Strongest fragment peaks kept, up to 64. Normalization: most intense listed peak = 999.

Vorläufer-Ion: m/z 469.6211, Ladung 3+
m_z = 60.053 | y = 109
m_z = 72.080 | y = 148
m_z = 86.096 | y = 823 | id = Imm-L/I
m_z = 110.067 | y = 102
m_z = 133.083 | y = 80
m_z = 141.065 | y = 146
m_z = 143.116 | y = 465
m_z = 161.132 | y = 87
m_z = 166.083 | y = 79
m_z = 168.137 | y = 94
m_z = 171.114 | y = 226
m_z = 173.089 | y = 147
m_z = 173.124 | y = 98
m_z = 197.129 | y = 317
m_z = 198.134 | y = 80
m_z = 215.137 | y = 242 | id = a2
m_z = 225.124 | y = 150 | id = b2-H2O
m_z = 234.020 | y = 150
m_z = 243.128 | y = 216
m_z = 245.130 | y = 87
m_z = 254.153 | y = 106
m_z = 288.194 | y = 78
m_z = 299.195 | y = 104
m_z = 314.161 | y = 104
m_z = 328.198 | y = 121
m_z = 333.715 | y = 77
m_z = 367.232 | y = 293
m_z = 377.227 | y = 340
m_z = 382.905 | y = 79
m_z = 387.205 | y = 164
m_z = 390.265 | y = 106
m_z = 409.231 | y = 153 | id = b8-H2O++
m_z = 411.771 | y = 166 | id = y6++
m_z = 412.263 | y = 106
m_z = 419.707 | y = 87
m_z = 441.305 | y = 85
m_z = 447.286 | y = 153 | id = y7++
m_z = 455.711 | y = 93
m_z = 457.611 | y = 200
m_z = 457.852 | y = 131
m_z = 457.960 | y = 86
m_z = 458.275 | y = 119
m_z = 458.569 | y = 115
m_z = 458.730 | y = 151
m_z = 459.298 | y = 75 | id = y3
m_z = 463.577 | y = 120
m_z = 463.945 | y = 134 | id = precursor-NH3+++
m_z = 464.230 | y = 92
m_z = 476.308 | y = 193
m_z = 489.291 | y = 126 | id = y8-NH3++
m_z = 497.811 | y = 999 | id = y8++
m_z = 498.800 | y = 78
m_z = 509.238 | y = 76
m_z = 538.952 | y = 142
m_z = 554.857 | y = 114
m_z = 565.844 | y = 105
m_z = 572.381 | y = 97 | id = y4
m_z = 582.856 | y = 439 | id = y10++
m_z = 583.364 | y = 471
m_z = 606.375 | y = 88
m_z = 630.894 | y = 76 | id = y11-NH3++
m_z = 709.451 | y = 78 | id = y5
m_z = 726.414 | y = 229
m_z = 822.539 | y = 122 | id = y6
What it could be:
* ELGITALHIK(carb)LR: high, 85%
Modified residues: carbamylation on K10; Formula: C63H111N19O17; Calculated mass: 1405.8405 Da; Mass error: +0.7 ppm; Intensity explained: 35%; Backbone bonds with an ion: 7 of 11; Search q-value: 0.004; Observed mass: 1405.841 Da; Order not shown by the fragments: E1-L2, G3-I4, K10-R12

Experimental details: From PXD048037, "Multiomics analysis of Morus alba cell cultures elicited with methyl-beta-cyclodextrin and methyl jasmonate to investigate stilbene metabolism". The sample under study is from Morus alba. Conditions of this sample: material: suspension culture cells; extract: total protein, phenol extraction, tryptic digest. The digesting enzyme was trypsin. The instrument in this experiment was 6550 iFunnel Q-TOF LC/MS; ions were fragmented by CID.